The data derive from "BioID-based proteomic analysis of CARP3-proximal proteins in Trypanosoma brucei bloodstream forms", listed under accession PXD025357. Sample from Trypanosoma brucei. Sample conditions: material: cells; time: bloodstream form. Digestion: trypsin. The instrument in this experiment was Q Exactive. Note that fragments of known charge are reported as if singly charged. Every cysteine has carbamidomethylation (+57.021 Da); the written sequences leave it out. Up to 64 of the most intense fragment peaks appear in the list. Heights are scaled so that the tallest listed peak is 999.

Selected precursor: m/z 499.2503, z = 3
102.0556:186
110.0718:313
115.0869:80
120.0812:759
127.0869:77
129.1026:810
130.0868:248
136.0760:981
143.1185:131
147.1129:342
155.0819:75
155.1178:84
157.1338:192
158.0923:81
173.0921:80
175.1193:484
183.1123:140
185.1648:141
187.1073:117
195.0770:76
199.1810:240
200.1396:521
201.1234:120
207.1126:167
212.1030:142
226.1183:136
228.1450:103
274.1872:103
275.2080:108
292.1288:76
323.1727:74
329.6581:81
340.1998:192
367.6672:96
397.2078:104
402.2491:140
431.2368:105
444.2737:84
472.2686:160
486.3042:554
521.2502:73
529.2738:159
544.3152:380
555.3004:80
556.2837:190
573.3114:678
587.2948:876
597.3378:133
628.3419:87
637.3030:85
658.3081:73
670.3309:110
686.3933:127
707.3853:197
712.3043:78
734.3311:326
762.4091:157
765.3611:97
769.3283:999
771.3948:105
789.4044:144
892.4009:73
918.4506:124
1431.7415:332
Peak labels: 147.1129 [y1] | 275.2080 [y2] | 486.3042 [y4] | 762.4091 [y6] | 670.3309 [y11 2+] | 228.1450 [b2] | 472.2686 [b4] | 587.2948 [b5] | 734.3311 [b6] | 367.6672 [b6 2+] | 129.1026 [y1-H2O] | 130.0868 [y1-NH3] | 597.3378 [y5-H2O] | 444.2737 [a4] | 340.1998 [int. PNK] | 102.0556 [immonium E] | 120.0812 [immonium F]
Candidates:
#1 RAPFDM(+15.99)FEPNKK - 99%
Modified residues: oxidation on M6
Formula: C67H102N18O19S
Monoisotopic mass: 1494.7289 Da
Explained intensity: 36%
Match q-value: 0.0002
Source protein: Heat shock protein 83 (HSP83, P12861)
Residues: 321-332
Protein's organism: Trypanosoma brucei